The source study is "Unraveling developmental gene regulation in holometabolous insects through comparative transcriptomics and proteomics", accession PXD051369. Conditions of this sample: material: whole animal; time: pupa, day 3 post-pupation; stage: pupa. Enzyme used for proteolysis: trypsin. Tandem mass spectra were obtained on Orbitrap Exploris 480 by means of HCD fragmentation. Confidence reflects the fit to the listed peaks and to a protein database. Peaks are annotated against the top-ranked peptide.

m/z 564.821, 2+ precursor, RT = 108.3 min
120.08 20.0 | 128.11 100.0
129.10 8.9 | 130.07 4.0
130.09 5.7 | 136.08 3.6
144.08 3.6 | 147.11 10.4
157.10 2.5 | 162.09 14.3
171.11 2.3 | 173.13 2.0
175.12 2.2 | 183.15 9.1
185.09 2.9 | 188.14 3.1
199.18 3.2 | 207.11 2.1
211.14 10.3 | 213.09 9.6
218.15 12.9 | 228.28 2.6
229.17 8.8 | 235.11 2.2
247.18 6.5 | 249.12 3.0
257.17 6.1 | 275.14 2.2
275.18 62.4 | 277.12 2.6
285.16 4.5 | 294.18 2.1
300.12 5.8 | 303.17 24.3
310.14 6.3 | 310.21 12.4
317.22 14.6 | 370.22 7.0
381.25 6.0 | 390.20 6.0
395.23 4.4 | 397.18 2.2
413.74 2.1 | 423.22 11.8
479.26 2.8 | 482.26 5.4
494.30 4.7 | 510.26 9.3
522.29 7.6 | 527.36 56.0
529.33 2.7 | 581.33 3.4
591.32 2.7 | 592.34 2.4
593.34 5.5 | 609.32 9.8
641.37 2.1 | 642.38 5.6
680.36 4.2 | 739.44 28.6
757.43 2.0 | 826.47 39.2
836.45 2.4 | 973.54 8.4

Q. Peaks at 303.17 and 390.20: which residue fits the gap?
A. The spacing of 87.03 matches serine (S), whose residue mass is 87.03.

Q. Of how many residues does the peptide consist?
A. It contains 10 residues.

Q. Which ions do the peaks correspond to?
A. 128.11 -> a1 | 275.18 -> a2 | 527.36 -> y5 | 826.47 -> y8 | 739.44 -> y7 | 303.17 -> b2 | 120.08 -> immonium F | 317.22 -> y3 | 218.15 -> y2 | 310.21 -> internal PIV | 423.22 -> internal PDPI | 147.11 -> y1 | 211.14 -> internal PI | 213.09 -> internal PD | 183.15 -> internal PI-CO | 129.10 -> y1-H2O | 973.54 -> y9 | 522.29 -> internal PDPIV | 370.22 -> y7^2 | 310.14 -> internal PDP | 381.25 -> internal PIVA | 390.20 -> b3 | 300.12 -> internal SPD | 130.09 -> y1-NH3 | 642.38 -> y6 | 285.16 -> b2-H2O | 185.09 -> internal SP | 157.10 -> internal SP-CO | 171.11 -> internal VA | 235.11 -> internal FS | 413.74 -> y8^2 | 207.11 -> internal FS-CO

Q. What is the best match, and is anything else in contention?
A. [Acetyl]-IFSPDPIVAK
Confidence: 85%

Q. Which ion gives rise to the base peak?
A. m/z 128.11 is assigned as a1, that is, the first residue (I), charge 1+, minus CO.

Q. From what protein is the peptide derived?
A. 60S ribosomal protein L18a (RpL18A, Q5UAS0), residues 32 to 41; it is shared, with other genes numbering 1.